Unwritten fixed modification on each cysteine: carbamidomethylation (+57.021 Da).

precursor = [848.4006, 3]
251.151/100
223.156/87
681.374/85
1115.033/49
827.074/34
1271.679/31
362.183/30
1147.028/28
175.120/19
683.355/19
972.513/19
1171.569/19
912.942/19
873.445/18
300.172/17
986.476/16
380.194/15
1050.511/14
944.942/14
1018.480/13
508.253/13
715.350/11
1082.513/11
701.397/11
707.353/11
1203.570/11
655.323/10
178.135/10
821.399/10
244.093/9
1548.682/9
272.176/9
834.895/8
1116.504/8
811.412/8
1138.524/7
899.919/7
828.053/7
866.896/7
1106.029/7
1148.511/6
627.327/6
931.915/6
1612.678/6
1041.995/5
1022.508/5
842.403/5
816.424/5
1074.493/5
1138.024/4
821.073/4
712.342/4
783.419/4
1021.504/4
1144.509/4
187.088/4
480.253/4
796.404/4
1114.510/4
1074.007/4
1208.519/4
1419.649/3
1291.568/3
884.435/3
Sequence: HLEQFGVMGDSATAM[Oxidation]RDPVFYR (75%) or HLEQFGVM[Oxidation]GDSATAMRDPVFYR (20%)
These differ only in where the modification sits.
Neutral mass: 2542.180 Da
Peaks accounted for for the first candidate: b2 = 251.151; a2 = 223.156; y5 = 681.374; y20-64^2+ = 1115.033; parent-64^3+ = 827.074; b3-18 = 362.183; y20^2+ = 1147.028; y1 = 175.120; y12-64^2+ = 683.355; y21-64^2+ = 1171.569; y17-64^2+ = 912.942; y18-64^2+ = 986.476; b3 = 380.194; y19-64^2+ = 1050.511; y17^2+ = 944.942; y18^2+ = 1018.480; b4 = 508.253; y12^2+ = 715.350; y19^2+ = 1082.513; y21^2+ = 1203.570; b5 = 655.323; y15-64^2+ = 834.895; b7 = 811.412; y20-17^2+ = 1138.524; y15^2+ = 866.896; a5 = 627.327; b17^2+ = 931.915; parent-18^3+ = 842.403; y20-18^2+ = 1138.024; b6 = 712.342; a7 = 783.419; y6 = 796.404; b10 = 1114.510

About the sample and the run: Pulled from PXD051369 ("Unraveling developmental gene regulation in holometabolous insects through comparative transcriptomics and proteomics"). Source organism: Bombyx mori. Recorded for this sample: material: whole animal; time: pupa, day 3 post-pupation; stage: pupa. The protease here was trypsin. Spectra were acquired by HCD fragmentation; the instrument was Orbitrap Exploris 480.